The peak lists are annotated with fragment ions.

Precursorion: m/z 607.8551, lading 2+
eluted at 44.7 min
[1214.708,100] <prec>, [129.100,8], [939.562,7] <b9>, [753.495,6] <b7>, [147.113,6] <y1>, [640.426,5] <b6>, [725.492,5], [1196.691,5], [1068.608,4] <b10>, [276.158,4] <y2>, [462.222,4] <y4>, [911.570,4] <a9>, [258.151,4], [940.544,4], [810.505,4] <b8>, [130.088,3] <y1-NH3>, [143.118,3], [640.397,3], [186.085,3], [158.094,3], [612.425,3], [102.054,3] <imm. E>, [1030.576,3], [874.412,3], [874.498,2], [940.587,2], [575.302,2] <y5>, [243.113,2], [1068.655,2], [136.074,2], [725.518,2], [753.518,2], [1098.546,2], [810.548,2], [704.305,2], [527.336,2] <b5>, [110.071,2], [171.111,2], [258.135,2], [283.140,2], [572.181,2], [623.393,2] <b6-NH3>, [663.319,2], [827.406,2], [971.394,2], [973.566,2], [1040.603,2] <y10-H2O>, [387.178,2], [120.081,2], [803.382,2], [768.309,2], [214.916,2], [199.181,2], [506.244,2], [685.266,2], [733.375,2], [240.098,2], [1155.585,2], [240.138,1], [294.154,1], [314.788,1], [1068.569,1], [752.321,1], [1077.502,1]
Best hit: RLVSALIGEEK (99%)
Mods: none; Elemental formula: C53H95N15O17; Theoretical neutral mass: 1213.7030 Da; Mass error: -6.1 ppm; Matched intensity: 59%; Cleavages seen: 6 of 10; Residues whose order the peaks leave open: R1-A5

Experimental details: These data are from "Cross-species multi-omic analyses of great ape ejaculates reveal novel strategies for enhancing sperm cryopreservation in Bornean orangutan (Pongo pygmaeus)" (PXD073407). Species listed for the study: Pan troglodytes and Pongo pygmaeus. Experimental condition: material: sperm cells. The enzyme used for digestion was trypsin. These spectra were measured on Orbitrap Fusion.